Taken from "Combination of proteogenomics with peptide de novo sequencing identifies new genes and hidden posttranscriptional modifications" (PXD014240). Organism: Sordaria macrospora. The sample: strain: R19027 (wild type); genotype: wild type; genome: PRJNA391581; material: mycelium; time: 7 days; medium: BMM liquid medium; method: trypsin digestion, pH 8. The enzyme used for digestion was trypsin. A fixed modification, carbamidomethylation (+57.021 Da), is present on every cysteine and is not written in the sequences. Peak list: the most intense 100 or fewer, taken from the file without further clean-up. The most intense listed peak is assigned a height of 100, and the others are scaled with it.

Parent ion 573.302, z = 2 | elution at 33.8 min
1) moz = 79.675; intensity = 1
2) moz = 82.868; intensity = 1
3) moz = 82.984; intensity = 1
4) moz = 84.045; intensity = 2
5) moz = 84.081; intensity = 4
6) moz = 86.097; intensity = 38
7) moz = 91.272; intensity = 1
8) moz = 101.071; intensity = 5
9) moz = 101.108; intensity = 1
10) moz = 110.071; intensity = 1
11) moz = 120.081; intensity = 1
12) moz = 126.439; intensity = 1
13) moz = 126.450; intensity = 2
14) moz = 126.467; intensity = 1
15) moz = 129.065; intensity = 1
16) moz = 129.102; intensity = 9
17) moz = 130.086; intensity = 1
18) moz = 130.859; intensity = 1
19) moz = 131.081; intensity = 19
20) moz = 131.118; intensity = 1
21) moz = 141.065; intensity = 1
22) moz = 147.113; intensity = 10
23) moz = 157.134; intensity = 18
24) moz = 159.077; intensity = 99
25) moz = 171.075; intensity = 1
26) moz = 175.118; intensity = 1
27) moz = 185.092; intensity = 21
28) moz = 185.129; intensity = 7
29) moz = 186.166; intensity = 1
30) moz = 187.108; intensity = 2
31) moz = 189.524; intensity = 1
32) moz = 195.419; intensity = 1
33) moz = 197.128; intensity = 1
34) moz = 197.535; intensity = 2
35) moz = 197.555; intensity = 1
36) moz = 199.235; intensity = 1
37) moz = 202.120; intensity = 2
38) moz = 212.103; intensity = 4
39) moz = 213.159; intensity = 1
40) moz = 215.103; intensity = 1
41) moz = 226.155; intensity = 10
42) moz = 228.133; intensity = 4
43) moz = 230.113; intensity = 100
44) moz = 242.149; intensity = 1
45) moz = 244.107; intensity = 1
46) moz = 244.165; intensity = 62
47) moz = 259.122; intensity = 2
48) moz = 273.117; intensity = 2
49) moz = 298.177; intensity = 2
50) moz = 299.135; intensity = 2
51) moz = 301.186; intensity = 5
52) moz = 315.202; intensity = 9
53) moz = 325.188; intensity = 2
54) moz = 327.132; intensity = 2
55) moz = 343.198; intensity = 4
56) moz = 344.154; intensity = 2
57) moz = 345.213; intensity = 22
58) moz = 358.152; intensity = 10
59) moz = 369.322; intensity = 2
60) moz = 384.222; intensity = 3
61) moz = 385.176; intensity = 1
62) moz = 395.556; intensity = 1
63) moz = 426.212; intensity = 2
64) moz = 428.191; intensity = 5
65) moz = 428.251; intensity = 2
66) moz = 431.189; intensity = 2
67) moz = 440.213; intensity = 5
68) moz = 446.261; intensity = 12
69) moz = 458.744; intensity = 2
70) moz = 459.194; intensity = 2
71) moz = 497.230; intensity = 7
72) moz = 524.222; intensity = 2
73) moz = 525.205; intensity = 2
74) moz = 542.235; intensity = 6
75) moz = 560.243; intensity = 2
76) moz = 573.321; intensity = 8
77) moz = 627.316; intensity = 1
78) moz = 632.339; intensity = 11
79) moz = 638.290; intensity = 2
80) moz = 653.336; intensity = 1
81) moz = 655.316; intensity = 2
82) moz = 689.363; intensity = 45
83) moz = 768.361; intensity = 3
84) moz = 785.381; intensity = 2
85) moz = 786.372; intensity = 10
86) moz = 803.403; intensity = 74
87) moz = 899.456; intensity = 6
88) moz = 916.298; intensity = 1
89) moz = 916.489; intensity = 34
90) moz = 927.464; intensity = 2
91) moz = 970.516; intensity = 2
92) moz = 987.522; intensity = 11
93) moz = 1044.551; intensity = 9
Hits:
#1 TGALNGWTTPK: near certain, 99%
Modified residues: none | Calculated monoisotopic mass: 1144.5877 Da | From protein: Aconitate hydratase, mitochondrial (SMACR_03518, A0A8S9A201) | Location: 239-249 | Taxon: Sordaria macrospora | Specificity: one end was not made by the enzyme
Ions assigned: b3 230.113 | b2 159.077 | y7 803.403 | y2 244.165 | y6 689.363 | imm. L/I 86.097 | y8 916.489 | y3 345.213 | a2 131.081 | int. AL-CO 157.134 | y4 446.261 | y5 632.339 | y9 987.522 | y2-H2O 226.155 | y7-NH3 786.372 | y1 147.113 | int. NGW 358.152 | a4 315.202 | y10 1044.551 | y1-H2O 129.102 | int. AL 185.129 | b6-NH3 497.230 | y8-NH3 899.456 | b5-NH3 440.213 | int. GA-CO 101.071 | imm. K-NH3 84.081 | b3-H2O 212.103 | b4 343.198 | int. LN 228.133 | b4-H2O 325.188 | y4-H2O 428.251 | y8++ 458.744 | a3 202.120 | int. GA 129.065 | int. GAL 242.149 | int. GW 244.107 | b2-H2O 141.065 | y1-NH3 130.086 | imm. K 101.108